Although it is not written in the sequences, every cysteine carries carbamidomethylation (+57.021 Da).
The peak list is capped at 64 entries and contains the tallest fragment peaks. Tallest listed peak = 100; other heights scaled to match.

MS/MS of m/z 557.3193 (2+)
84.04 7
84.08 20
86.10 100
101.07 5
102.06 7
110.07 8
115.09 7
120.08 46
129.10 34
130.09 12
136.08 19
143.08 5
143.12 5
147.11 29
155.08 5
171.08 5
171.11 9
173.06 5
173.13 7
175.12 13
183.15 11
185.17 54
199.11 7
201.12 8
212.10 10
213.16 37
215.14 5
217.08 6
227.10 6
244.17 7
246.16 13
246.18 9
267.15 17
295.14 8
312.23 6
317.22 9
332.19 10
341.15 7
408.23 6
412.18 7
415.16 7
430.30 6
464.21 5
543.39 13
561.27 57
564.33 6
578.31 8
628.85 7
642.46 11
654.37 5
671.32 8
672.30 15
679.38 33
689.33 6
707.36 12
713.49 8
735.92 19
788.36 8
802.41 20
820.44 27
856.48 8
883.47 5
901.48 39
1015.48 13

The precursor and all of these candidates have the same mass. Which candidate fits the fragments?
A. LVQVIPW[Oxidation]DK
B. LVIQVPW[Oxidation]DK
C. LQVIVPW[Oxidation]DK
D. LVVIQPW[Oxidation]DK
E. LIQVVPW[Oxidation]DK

Best fit: D

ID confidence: 0.99
Peak annotations: {"imm(Q-NH3)": 84.04, "imm(K-NH3)": 84.08, "imm(L/I)": 86.10, "imm(Q)": 101.07, "y1-H2O": 129.10, "y1-NH3": 130.09, "y1": 147.11, "a2": 185.17, "b2": 213.16, "b3": 312.23, "int PW[Oxidation]D": 415.16, "y3": 464.21, "y4": 561.27, "y5-H2O": 671.32, "y5-NH3": 672.30, "y5": 689.33, "y6": 802.41, "y7-H2O": 883.47, "y7": 901.48}